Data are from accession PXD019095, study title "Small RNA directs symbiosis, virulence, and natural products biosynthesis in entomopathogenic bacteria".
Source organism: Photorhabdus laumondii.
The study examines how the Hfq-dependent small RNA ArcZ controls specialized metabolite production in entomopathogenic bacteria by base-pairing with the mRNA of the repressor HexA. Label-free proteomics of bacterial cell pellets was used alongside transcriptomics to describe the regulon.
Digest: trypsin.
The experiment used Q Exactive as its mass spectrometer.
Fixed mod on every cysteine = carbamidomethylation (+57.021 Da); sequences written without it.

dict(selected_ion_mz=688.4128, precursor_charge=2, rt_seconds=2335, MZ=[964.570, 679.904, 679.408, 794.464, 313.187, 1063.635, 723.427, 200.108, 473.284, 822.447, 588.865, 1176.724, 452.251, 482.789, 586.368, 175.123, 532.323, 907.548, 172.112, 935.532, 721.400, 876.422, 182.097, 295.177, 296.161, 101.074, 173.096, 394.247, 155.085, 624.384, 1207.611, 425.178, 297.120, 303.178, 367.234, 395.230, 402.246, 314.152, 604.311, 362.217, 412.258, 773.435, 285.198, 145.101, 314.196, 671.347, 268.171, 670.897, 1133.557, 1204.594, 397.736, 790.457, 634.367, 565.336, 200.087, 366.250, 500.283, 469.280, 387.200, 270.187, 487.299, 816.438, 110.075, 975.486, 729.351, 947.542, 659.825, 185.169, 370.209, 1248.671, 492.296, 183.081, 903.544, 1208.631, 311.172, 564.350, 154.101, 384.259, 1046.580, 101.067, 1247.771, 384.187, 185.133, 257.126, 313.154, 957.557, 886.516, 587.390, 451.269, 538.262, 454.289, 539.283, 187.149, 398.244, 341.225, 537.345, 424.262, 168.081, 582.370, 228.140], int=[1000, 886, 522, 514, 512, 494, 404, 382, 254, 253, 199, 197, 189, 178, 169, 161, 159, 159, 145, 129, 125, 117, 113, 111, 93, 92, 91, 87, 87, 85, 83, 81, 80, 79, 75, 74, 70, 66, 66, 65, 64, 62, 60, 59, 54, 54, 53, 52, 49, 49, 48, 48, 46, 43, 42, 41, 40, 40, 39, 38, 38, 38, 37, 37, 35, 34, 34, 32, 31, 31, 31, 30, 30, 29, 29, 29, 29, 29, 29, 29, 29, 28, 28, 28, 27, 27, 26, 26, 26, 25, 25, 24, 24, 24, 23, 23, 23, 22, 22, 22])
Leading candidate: QALVGLAHIAVQR [confident, 99%]
Modified residues: none
Molecular formula: C61H106N20O16
Mass error: +1.1 ppm
Intensity explained: 67%
Cleavages seen: 11 of 12
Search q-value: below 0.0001
Source protein: Octaprenyl diphosphate synthase (ispB, A0A6L9JTE2)
Position in protein: 309-321
Order not shown by the fragments: Q12-R13
Matched peaks:
101.074	Q immonium
185.133	int. AL
270.187	int. LVG
295.177	b3-H2O
296.161	b3-NH3
303.178	y2
313.187	b3
314.196	b3 isotope
362.217	y6 2+
384.259	a4
394.247	b4-H2O
395.230	b4-NH3
397.736	y7 2+
398.244	y7 2+ isotope
402.246	y3
412.258	b4
451.269	b5-H2O
452.251	b5-NH3
469.280	b5
473.284	y4
482.789	y9 2+
532.323	y10 2+
564.350	b6-H2O
565.336	b6-NH3
586.368	y5
588.865	y11 2+
624.384	y12 2+
679.408	precursor-H2O 2+
679.904	precursor-NH3 2+
723.427	y6
773.435	b8-NH3
790.457	b8
794.464	y7
886.516	b9-NH3
903.544	b9
907.548	y8
947.542	y9-NH3
957.557	b10-NH3
964.570	y9
1063.635	y10
1176.724	y11
1247.771	y12